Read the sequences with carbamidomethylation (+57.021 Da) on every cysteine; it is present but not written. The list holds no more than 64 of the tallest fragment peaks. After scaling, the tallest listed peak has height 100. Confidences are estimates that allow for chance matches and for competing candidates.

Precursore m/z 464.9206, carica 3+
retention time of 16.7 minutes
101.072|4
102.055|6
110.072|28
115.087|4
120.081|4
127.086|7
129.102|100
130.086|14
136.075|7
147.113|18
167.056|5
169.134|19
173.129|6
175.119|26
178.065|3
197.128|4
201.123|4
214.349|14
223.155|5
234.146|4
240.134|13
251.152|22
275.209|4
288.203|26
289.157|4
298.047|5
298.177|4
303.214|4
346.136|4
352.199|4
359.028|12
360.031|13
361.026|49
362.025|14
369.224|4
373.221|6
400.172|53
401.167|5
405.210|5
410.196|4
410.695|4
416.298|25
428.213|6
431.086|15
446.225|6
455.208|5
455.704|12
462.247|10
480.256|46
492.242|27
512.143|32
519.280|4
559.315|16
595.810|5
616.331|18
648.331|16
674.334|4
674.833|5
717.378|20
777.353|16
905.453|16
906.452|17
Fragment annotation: [(147.113, "y1"), (275.209, "y2"), (519.280, "y4"), (616.331, "y5"), (717.378, "y6"), (251.152, "b2"), (352.199, "b3"), (480.256, "b4"), (289.157, "b5(2+)"), (129.102, "y1-H2O"), (130.086, "y1-NH3"), (462.247, "b4-H2O"), (223.155, "a2"), (298.177, "int PVT"), (101.072, "immonium Q"), (102.055, "immonium E"), (110.072, "immonium H")]
Likeliest peptide: HLTQPVTPDEKK, secure, 99%
PTMs: none | Formula: C61H101N17O20 | Calculated monoisotopic mass: 1391.7409 Da | Precursor error: -0.7 ppm | Share of listed intensity explained: 36% | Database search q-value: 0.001 | Source protein: HP domain-containing protein (DPMN_182050, A0A9D4DGE7) | Residues: 58-69 | Taxon: Dreissena polymorpha | Order not shown by the fragments: H1-L2, D9-E10

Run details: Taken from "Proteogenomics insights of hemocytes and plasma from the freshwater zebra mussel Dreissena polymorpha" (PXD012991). The sample under study is from Dreissena polymorpha. Proteolytic enzyme: trypsin. Instrument = Q Exactive.